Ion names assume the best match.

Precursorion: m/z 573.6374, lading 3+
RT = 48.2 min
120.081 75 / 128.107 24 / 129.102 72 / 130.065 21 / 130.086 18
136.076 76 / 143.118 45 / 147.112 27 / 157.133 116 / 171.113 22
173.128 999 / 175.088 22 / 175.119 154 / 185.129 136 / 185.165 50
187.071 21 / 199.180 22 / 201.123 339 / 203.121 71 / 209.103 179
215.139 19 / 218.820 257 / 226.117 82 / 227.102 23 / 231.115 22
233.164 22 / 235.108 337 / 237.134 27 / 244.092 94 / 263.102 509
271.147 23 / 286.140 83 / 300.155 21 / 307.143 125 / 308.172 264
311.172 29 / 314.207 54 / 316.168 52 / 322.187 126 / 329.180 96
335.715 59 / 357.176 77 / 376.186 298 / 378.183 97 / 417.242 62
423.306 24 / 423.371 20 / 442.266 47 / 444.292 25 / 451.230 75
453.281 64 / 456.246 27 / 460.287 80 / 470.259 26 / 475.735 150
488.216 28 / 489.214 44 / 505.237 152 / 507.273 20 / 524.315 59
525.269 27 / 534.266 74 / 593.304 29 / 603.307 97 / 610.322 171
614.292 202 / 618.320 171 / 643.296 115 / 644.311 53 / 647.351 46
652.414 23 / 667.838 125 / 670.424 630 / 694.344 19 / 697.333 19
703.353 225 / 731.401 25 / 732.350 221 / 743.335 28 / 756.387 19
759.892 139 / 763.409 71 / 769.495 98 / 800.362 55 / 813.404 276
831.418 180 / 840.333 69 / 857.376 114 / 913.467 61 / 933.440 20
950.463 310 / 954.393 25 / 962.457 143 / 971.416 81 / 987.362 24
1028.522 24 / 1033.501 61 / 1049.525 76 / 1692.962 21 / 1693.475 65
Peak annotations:
147.112  y1
307.143  y2
378.183  y3
643.296  y5
756.387  y6
813.404  y7
950.463  y8
475.735  y8++
1049.525  y9
525.269  y9++
610.322  y11++
667.838  y12++
703.353  y13++
759.892  y14++
201.123  b2
314.207  b3
129.102  y1-H2O
130.086  y1-NH3
489.214  y4-NH3
933.440  y8-NH3
694.344  y13-H2O++
173.128  a2
244.092  int ADG
286.140  int DGL
300.155  int IAD
308.172  int HGI
357.176  int IADG
Match: SLIADGLVHGIHQAC(cam)K [almost certain]
Mods: carbamidomethylation on C15 | Elemental formula: C74H123N23O22S | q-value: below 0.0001 | Protein's organism: Drosophila melanogaster | Stretches of unproven order: S1-L2, G6-L7, H12-Q13
Likely also present: LAMVEADLER/2 at m/z 573.80, with y1 175.119, b2 185.129, b3 316.168, y3 417.242, y5 603.307, y6 732.350, y7 831.418, y8 962.457, y9 1033.501

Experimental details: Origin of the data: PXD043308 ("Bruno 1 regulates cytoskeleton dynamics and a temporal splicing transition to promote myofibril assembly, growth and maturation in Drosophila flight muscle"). Source species: Drosophila melanogaster. Conditions of this sample: material: flight muscle. Proteins were cut into peptides with trypsin. Which instrument and fragmentation? Q Exactive HF and HCD.